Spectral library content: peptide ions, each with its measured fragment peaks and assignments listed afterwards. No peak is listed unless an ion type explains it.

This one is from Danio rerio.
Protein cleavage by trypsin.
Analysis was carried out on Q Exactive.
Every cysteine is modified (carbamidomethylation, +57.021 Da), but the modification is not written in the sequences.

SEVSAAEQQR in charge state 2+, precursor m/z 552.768
- 101.07 | 18 (immonium Q)
- 175.12 | 80 (y1)
- 189.09 | 56 (a2)
- 217.08 | 94 (b2)
- 560.28 | 29 (y4)
- 631.31 | 31 (y5)
- 702.35 | 28 (y6)
- 789.38 | 100 (y7)
- 888.45 | 37 (y8)
Certainty: very strong